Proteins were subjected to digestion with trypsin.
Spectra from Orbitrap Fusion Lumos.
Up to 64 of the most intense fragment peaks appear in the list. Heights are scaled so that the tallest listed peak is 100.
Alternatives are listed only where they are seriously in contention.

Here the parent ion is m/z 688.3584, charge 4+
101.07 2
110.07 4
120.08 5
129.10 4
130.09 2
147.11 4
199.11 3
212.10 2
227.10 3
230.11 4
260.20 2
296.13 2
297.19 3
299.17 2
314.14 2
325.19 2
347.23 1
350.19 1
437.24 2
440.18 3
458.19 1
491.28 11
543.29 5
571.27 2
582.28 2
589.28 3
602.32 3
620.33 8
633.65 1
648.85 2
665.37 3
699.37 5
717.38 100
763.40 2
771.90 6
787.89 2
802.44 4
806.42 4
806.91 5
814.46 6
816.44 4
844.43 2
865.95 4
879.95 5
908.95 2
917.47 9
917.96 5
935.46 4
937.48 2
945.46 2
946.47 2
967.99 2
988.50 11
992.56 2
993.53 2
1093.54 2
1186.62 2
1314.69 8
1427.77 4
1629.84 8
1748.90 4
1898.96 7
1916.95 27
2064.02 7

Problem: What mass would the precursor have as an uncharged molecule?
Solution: (m/z − 1.00728) × 4 = 2749.404 Da.

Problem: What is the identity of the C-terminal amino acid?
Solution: K = lysine.

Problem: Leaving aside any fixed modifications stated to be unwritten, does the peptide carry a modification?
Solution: No, none.

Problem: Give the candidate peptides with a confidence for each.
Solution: AGTIGQTHLLGHQLDSFGTVPESGSLK (0.99)

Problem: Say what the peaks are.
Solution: 101.07 -> a2; 110.07 -> H immonium; 120.08 -> F immonium; 129.10 -> y1-H2O; 130.09 -> y1-NH3; 147.11 -> y1; 199.11 -> int. PE-CO; 212.10 -> b3-H2O; 227.10 -> int. PE; 230.11 -> b3; 260.20 -> y2; 296.13 -> int. PES-H2O; 299.17 -> int. IGQ; 314.14 -> int. PES; 325.19 -> b4-H2O; 347.23 -> y3; 350.19 -> y7-H2O^2; 458.19 -> int. PESGS; 491.28 -> y5; 571.27 -> int. PESGSL; 602.32 -> y6-H2O; 620.33 -> y6; 648.85 -> b13-H2O^2; 699.37 -> y7-H2O; 717.38 -> y7; 763.40 -> b15-NH3^2; 771.90 -> b15^2; 806.42 -> b16-H2O^2; 806.91 -> b16-NH3^2; 816.44 -> y8; 879.95 -> y17^2; 908.95 -> b18-NH3^2; 917.47 -> b18^2; 967.99 -> b19^2; 992.56 -> b10; 1186.62 -> b12; 1314.69 -> b13; 1427.77 -> b14; 1629.84 -> b16; 1916.95 -> b19-H2O

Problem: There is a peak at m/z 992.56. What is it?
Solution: You are looking at b10 at m/z 992.56, which corresponds to the first 10 residues (AGTIGQTHLL), charge 1+.